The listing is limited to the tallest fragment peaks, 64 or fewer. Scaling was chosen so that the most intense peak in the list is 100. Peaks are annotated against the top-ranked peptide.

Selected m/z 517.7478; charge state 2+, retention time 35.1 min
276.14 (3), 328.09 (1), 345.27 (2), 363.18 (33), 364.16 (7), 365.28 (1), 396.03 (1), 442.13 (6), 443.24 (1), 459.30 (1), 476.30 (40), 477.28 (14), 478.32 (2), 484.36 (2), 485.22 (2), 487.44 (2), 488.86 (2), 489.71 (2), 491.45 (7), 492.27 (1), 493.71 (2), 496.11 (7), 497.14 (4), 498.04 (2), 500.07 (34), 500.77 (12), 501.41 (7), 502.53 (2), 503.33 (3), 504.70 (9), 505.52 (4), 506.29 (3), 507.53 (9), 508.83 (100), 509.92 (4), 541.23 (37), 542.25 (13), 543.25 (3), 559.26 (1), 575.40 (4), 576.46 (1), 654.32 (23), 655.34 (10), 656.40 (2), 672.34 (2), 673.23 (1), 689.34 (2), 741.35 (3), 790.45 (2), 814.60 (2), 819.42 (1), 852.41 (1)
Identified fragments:
ion	m/z
y2 +EK	276.14
y3 +S	363.18
y4 +L	476.30
y5 +V	575.40
b4-18	442.13
b5-18	541.23
b6-18	654.32
b7-18	741.35
parent-18^2	508.83
y3 isotope	364.16
y4 isotope	477.28
y5 isotope	576.46
Peptide call: EDTNVLSEK
ID confidence: probable, 90%
Runners-up: none
Modifications: none
Formula: C42H71N11O19
Theoretical neutral mass: 1033.4928 Da
Share of listed intensity explained: 62%
Cleavages seen: 4 of 8
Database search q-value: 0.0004
Observed mass: 1033.481 Da
Order not fixed by the main ion series: E1-N4, E8-K9

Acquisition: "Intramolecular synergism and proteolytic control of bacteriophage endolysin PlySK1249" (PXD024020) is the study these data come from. The study covers Streptococcus agalactiae FSL S3-026 and Streptococcus dysgalactiae subsp. equisimilis SK1249. The study examines how the multidomain architecture of the Streptococcus dysgalactiae phage endolysin PlySK1249 (amidase, LysM binding and CHAP endopeptidase domains) contributes to lysis and how host cell wall proteases cleave it. LC-MS/MS was used for three purposes: peptidoglycan digests from the full enzyme and truncated constructs, gel bands of proteolysed endolysin, and size-exclusion fractions of a cell wall protein extract, to identify the proteases. Proteins were digested with trypsin. Fragment m/z values are accurate only to about 0.5.